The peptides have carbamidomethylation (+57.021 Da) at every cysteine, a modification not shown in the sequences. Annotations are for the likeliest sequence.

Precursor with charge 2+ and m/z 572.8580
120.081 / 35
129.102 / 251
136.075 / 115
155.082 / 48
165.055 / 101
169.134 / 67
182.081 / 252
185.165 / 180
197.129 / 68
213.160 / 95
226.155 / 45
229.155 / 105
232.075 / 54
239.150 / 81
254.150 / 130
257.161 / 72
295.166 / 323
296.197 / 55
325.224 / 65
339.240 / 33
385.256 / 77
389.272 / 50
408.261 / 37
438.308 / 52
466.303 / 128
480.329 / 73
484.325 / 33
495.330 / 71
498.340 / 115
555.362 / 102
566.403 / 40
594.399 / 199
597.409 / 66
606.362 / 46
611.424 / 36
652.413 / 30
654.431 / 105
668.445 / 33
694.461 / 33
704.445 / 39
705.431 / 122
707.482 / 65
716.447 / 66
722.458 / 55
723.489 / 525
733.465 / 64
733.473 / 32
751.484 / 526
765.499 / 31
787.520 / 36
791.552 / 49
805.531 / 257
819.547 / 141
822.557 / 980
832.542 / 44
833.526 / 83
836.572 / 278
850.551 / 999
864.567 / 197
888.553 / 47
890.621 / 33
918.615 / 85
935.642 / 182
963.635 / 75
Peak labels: 136.075 Imm-Y; 182.081 y1; 239.150 b2-H2O; 254.150 internal GPV; 257.161 b2; 295.166 y2; 296.197 internal PVV; 385.256 b3; 480.329 b4-H2O; 498.340 b4; 555.362 b5; 652.413 b6; 723.489 a7; 733.473 b7-H2O; 751.484 b7; 822.557 a8; 832.542 b8-H2O; 833.526 b8-NH3; 850.551 b8; 888.553 y8; 935.642 a9; 963.635 b9
Interpretation: KQKLGPVVIY
Confidence: 99%
Runners-up: nothing close
Mods: none | Molecular formula: C55H93N13O13 | Precursor mass error: -0.1 ppm | Intensity explained: 58% | Cleavages seen: 8 of 9 | Precursor neutral mass: 1143.701 Da | Specificity: one end was not made by the enzyme

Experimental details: Organism of origin: Caenorhabditis elegans. Recorded for this sample: strain: syp-4::ha(ie29); gfp::cosa-1(meIs8); genotype: HA-tagged SYP-4, GFP-tagged COSA-1; material: meiotic nuclei from germline; time: young adult (48 hours after L1); medium: peptone-enriched nematode growth medium with E. coli OP50; treatment: bait: anti-HA antibody (SYP-4::HA); extract: anti-HA immunoprecipitation, in-gel digestion. The peptides come from proteins digested with chymotrypsin.